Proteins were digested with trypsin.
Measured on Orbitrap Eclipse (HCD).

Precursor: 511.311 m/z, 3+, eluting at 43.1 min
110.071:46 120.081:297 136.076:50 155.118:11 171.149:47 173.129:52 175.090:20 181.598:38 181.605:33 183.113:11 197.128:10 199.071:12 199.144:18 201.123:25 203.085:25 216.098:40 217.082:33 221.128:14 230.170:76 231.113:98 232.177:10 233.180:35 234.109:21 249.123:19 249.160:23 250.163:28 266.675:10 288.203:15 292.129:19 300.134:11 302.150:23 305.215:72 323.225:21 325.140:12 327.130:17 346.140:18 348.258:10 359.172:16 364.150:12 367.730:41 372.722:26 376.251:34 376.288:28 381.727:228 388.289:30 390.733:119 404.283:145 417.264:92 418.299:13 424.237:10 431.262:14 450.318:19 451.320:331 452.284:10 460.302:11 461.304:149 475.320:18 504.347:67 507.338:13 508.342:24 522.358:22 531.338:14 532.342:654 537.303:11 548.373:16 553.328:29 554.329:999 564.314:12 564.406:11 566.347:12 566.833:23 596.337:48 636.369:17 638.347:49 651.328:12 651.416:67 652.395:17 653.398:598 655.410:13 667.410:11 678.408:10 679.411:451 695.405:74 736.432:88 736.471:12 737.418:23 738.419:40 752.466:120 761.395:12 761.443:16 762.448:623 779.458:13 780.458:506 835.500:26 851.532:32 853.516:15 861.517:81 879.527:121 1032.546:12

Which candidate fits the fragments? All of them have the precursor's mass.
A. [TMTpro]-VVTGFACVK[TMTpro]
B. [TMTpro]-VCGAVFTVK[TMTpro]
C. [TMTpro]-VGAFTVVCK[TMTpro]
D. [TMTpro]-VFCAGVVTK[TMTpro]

[TMTpro]-VGAFTVVCK[TMTpro] (C). Count the b and y ions that match: 4 for A, 3 for B, 11 for C and 2 for D.

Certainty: almost certain, 99%
Fragment matches:
- 451.320: y1
- 554.329: y2
- 653.398: y3
- 752.466: y4
- 853.516: y5
- 404.283: b1
- 461.304: b2
- 532.342: b3
- 679.411: b4
- 780.458: b5
- 879.527: b6
- 537.303: y2-17
- 636.369: y3-17
- 835.500: y5-18
- 762.448: b5-18
- 861.517: b6-18
- 376.288: a1
- 504.347: a3
- 651.416: a4
- 851.532: a6
- 171.149: internal-VV-28
- 173.129: internal-TV-28
- 175.090: internal-VC-28
- 183.113: internal-TV-18
- 199.144: internal-VV
- 201.123: internal-TV
- 203.085: internal-VC
- 221.128: internal-FT-28
- 231.113: internal-FT-18
- 249.123: internal-FT
- 120.081: immonium F
- 305.215: tag ion